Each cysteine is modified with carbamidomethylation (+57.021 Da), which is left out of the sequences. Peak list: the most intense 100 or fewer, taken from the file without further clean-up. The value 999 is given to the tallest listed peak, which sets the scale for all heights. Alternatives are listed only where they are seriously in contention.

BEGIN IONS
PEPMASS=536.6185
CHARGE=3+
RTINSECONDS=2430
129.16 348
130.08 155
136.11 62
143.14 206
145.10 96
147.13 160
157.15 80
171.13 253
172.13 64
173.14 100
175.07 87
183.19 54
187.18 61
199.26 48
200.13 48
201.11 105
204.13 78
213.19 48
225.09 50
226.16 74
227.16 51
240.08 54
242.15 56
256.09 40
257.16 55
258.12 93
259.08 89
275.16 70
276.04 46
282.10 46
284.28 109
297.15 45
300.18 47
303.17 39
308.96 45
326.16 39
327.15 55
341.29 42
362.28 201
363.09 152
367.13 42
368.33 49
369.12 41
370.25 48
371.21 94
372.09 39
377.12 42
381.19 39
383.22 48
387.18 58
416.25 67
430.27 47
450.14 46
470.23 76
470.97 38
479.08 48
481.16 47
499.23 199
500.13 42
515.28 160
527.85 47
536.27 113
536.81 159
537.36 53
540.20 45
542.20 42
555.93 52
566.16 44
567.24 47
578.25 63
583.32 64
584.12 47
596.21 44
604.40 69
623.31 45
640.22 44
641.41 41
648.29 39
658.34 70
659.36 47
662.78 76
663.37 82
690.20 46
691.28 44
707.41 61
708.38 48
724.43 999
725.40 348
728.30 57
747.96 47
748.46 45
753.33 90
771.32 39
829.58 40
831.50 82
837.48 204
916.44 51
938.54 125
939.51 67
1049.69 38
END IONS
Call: LGLSGNQTLPQHSQK 99%
PTMs: none; Formula: C68H114N22O23; Theoretical neutral mass: 1606.8427 Da; Mass error: -5.6 ppm; Cleavages seen: 11 of 14; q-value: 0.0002; Protein: MAGE domain-containing protein (AB1Y20_006420, A0AB34J4Q7); Measured neutral mass: 1606.834 Da; Stretches of unproven order: G5-Q7, P10-Q11
Ions assigned: 147.13 y1; 275.16 y2; 362.28 y3; 499.23 y4; 724.43 y6; 837.48 y7; 938.54 y8; 747.96 y14^2; 171.13 b2; 284.28 b3; 371.21 b4; 129.16 y1-18; 257.16 y2-18; 258.12 y2-17; 707.41 y6-17; 753.33 b8-18; 143.14 a2; 500.13 y4+i; 725.40 y6+i; 939.51 y8+i

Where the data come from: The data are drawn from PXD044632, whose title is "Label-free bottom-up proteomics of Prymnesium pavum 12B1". The sample was obtained from Prymnesium parvum. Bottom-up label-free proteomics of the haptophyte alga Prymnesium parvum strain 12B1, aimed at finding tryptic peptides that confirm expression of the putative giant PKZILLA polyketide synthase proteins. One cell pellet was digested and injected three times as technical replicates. Proteolysis was carried out with trypsin. Which instrument and fragmentation? Orbitrap Fusion and HCD. Fragment tolerance: 0.5 m/z.